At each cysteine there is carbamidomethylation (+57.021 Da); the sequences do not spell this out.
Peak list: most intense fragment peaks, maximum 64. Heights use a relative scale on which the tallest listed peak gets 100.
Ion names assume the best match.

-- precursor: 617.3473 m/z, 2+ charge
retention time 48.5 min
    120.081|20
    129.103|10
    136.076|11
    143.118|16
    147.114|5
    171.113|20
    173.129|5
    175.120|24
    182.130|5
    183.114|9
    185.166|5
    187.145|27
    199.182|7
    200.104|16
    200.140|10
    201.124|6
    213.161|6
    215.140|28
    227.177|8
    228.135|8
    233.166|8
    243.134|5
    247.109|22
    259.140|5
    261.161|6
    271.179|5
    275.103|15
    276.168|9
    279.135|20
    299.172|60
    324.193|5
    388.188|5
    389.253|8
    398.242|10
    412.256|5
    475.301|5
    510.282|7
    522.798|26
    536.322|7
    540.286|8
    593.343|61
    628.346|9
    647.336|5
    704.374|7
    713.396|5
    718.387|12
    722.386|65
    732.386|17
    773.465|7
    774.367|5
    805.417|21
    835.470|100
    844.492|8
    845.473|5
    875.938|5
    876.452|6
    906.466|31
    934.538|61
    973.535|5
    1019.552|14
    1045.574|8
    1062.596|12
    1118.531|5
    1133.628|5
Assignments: 175.120 y1; 276.168 y2; 389.253 y3; 536.322 y4; 593.343 y5; 722.386 y6; 835.470 y7; 934.538 y8; 1062.596 y9; 1133.628 y10; 171.113 b2; 299.172 b3; 398.242 b4; 259.140 y2-NH3; 704.374 y6-H2O; 1045.574 y9-NH3; 522.798 y9-H2O++; 143.118 a2; 271.179 a3; 185.166 int. VL-CO; 187.145 int. IT-CO; 200.104 int. AQ; 200.140 int. QV-CO; 213.161 int. VL; 215.140 int. IT; 228.135 int. QV; 233.166 int. FI-CO; 243.134 int. LE; 261.161 int. FI; 412.256 int. AQVL; 120.081 immonium F
Peptide candidates: {"VAQVLEGFITR via the M+1 peak": "90%"}
Monoisotopic mass: 1231.6925 Da; Matched intensity: 68%; Bond coverage: 10 of 10; Protein match: DNA-directed RNA polymerase, mitochondrial (POLRMT, O00411); Taxon: Homo sapiens; Observed mass: 1232.680 Da (M+1 peak)

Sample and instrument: The sample was prepared from Homo sapiens. Digested with trypsin. These are HCD spectra.